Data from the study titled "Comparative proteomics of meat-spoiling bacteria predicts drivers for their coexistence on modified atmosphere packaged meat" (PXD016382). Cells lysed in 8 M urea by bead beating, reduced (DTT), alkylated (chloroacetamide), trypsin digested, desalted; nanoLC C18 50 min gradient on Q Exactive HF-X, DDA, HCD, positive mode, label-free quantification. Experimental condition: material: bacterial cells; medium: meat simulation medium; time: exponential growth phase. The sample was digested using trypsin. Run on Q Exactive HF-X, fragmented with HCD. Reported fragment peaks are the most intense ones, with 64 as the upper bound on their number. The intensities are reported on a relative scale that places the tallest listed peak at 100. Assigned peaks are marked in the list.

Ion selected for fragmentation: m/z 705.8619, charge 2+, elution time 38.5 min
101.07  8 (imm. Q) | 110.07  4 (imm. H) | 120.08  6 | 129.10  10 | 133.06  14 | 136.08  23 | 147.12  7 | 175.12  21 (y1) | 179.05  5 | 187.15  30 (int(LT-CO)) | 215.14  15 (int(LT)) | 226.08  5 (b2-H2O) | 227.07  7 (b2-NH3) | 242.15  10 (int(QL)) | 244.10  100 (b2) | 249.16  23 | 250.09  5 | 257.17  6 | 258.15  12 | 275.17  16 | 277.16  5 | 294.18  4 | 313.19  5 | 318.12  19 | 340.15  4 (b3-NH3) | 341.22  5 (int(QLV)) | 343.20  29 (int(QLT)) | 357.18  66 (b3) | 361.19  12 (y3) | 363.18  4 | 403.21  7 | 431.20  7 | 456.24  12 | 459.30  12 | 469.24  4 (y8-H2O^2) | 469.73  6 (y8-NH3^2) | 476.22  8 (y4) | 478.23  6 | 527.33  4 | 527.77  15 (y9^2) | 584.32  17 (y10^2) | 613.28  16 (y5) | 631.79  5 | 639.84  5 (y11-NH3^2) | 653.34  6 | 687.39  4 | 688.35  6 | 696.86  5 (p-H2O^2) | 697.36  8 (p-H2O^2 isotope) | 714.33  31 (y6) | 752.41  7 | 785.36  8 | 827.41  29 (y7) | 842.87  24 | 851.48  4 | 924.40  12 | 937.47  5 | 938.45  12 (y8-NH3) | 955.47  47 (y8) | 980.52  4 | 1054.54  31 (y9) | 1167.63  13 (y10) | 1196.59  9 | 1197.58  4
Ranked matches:
1. DQLVQLTHDADR, probability 99%
Mods: none
Share of listed intensity explained: 65%
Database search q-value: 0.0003
From protein: Probable potassium transport system protein Kup (kup, A0AAW8RI93)
Neutral mass: 1409.709 Da